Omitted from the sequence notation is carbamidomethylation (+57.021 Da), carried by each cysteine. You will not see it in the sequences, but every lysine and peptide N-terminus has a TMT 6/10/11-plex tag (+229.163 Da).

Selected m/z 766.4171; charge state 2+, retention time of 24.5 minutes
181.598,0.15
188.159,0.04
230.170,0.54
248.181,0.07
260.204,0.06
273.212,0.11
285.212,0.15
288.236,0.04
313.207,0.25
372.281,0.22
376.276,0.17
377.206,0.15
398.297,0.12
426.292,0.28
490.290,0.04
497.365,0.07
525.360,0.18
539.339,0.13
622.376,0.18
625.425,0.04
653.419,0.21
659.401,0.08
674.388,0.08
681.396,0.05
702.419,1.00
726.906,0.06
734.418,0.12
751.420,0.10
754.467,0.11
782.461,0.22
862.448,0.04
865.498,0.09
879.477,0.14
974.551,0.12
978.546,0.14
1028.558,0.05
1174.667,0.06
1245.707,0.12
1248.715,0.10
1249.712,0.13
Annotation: y1 +K (376.276) | y2 +Y (539.339) | b1 +M(+15.99) (377.206) | b2 +I (490.290) | y3-CH4SO (622.376) | y4-CH4SO (751.420) | y5-CH4SO (879.477) | y6-CH4SO (978.546) | b2-CH4SO (426.292) | b3-CH4SO (525.360) | b4-CH4SO (653.419) | b5-CH4SO (782.461) | parent-CH4SO++ (734.418) | tag ion (230.170)
Possible peptides: {"M(+15.99)IVQEM(+15.99)YK": "probable"}
PTMs: oxidation on M1 and oxidation on M6 | Molecular formula: C62[13C]8H116N12[15N]2O19S2 | Monoisotopic mass: 1530.8192 Da | Precursor error: +0.3 ppm | Share of listed intensity explained: 43% | Bond coverage: 4 of 7 | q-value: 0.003 | From protein: NCK interacting protein with SH3 domain (Nckipsd, D3ZWX4) | Protein positions: 754-761 | Organism: Rattus norvegicus

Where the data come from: The sample was sourced from Rattus norvegicus. Recorded for this sample: material: whole brain. Digested with trypsin. Spectra were recorded on Orbitrap Fusion using HCD fragmentation.